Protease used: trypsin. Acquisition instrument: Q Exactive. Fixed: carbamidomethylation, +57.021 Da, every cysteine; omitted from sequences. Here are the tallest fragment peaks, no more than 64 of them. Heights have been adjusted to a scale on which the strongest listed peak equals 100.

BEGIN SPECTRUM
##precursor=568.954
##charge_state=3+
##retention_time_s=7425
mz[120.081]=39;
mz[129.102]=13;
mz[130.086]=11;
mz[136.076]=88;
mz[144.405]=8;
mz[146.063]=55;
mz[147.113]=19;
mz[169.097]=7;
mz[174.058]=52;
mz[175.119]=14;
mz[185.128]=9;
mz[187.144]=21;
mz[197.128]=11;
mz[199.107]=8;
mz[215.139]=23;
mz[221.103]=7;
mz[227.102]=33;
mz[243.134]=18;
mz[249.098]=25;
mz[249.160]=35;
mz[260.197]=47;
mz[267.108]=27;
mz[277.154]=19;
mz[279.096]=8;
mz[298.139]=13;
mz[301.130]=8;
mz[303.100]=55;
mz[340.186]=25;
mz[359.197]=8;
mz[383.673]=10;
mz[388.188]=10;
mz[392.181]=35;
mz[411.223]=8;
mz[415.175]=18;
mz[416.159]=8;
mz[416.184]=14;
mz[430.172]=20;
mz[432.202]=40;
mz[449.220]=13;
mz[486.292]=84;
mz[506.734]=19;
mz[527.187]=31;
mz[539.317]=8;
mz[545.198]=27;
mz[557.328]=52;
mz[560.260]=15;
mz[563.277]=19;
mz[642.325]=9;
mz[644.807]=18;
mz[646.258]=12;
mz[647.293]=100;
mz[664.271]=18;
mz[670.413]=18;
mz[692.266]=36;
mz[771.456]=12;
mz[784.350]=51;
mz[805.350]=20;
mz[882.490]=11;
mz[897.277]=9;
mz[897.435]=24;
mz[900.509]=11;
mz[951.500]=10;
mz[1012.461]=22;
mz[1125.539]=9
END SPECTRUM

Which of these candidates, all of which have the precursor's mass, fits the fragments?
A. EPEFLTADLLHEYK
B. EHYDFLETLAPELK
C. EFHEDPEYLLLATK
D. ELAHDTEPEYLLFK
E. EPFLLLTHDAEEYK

B, EHYDFLETLAPELK. The matched b and y ions number 2 for A, 12 for B, 1 for C, 2 for D and 2 for E.

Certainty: 0.99
Explained peaks: 120.081 (immonium F), 129.102 (y1-H2O), 130.086 (y1-NH3), 136.076 (immonium Y), 147.113 (y1), 249.098 (b2-H2O), 260.197 (y2), 267.108 (b2), 298.139 (internal APE), 340.186 (internal PEL), 411.223 (internal LAPE), 416.159 (internal HYD), 430.172 (b3), 486.292 (y4), 527.187 (b4-H2O), 539.317 (y5-H2O), 545.198 (b4), 557.328 (y5), 563.277 (precursor-NH3+++), 664.271 (a5), 670.413 (y6), 692.266 (b5), 771.456 (y7), 805.350 (b6), 882.490 (y8-H2O), 900.509 (y8)